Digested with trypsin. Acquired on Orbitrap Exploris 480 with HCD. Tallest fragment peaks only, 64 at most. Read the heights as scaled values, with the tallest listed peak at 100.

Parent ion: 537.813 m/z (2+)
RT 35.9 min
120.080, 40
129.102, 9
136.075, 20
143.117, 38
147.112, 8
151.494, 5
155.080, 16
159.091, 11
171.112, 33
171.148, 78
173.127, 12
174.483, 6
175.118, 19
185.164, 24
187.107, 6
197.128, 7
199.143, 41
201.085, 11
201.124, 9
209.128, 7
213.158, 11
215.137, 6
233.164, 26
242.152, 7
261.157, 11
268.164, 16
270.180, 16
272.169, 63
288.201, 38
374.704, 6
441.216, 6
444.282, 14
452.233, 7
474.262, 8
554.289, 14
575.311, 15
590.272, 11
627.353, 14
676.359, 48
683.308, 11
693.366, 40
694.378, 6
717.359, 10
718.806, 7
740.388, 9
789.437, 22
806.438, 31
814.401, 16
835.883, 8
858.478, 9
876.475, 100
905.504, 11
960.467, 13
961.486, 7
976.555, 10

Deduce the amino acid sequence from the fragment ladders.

The precursor ion at m/z 537.813 carries charge 2+, so its neutral mass is 1073.611 Da.

y series, C-terminal residue first, counted from water plus a proton (19.018):
y1 175.118: +156.100 = R
y2 288.201: +113.083 = L/I
y 474.262: +186.061 = maybe W, or A + D, or E + G; order not shown
y 575.311: +101.049 = T
y 676.359: +101.048 = T
y 789.437: +113.078 = L/I
y 876.475: +87.038 = S
Intact peptide (MH+) less the final y ion: 198.14 = a gap consistent with V + V

That gives [gap 198.14]SLTT[gap 186.061]LR; these steps do not settle the rest. Any L could be I.

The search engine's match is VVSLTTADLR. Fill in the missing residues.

- VV: calculated 198.137, observed 198.14
- AD: calculated 186.064, observed 186.061
The peptide's calculated mass is 1073.608 Da.

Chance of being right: 99%
Annotation: 175.118: y(1); 288.201: y(2); 474.262: y(4); 575.311: y(5); 676.359: y(6); 789.437: y(7); 876.475: y(8); 199.143: b(2); 268.164: b(3)-H2O; 171.148: a(2)